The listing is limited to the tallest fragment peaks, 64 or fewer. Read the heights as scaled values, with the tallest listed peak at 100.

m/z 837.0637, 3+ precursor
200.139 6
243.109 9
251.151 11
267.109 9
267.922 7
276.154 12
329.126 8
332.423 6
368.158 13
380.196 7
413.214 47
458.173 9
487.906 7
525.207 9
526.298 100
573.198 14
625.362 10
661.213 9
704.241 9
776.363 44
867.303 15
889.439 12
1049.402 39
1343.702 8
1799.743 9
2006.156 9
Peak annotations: 526.298 = y(4), 413.214 = y(3), 776.363 = y(6), 1049.402 = b(9)-H2O, 867.303 = b(7), 573.198 = internal PC[+57.0215]AED, 276.154 = y(2), 889.439 = y(7), 251.151 = internal LH, 625.362 = y(5), 267.109 = internal HE, 704.241 = b(6), 458.173 = internal PC[+57.0215]AE, 243.109 = internal NQ, 1343.702 = y(11), 329.126 = internal PC[+57.0215]A, 380.196 = internal LHE
Interpretation: MPC[+57.0215]AEDYLSVVLNQLC[+47.9847]VLHEK (confidence 40%) / something unlisted (confidence 60%)

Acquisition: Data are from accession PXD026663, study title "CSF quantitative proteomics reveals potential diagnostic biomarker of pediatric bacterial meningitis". The sample under study is from Homo sapiens. Sample details: material: cerebrospinal fluid. Peptides were generated by digestion with trypsin. The data come from Q Exactive. Multiply charged fragments may be listed at their singly charged m/z, since the data were charge-deconvoluted.